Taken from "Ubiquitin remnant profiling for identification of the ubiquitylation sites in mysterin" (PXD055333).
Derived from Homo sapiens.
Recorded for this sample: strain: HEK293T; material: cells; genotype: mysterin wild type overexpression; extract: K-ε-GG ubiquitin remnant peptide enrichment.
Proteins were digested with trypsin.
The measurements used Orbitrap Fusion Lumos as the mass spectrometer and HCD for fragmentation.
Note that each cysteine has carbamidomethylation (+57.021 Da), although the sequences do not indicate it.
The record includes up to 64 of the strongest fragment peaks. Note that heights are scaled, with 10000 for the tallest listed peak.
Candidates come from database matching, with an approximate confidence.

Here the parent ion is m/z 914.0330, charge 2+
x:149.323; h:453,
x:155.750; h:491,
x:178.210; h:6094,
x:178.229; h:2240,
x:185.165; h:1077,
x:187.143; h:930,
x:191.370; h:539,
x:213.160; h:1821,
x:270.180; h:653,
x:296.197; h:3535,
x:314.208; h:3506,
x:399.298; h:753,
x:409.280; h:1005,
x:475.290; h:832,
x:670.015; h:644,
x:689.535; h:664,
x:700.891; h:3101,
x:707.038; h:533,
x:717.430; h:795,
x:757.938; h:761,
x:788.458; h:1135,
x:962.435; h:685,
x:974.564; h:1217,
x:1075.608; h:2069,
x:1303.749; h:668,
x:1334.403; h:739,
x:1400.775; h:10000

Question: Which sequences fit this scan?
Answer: LVTLPDITSVAK(gg)SLGAK (0.98)

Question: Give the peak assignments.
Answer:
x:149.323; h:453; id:unknown,
x:155.750; h:491; id:unknown,
x:178.210; h:6094; id:unknown,
x:178.229; h:2240; id:unknown,
x:185.165; h:1077; id:a2,
x:187.143; h:930; id:unknown,
x:191.370; h:539; id:unknown,
x:213.160; h:1821; id:b2,
x:270.180; h:653; id:unknown,
x:296.197; h:3535; id:b3-H2O,
x:314.208; h:3506; id:b3,
x:399.298; h:753; id:unknown,
x:409.280; h:1005; id:b4-H2O,
x:475.290; h:832; id:y5,
x:670.015; h:644; id:unknown,
x:689.535; h:664; id:unknown,
x:700.891; h:3101; id:y13²⁺,
x:707.038; h:533; id:unknown,
x:717.430; h:795; id:y6,
x:757.938; h:761; id:unknown,
x:788.458; h:1135; id:y7,
x:962.435; h:685; id:unknown,
x:974.564; h:1217; id:y9,
x:1075.608; h:2069; id:y10,
x:1303.749; h:668; id:unknown,
x:1334.403; h:739; id:unknown,
x:1400.775; h:10000; id:y13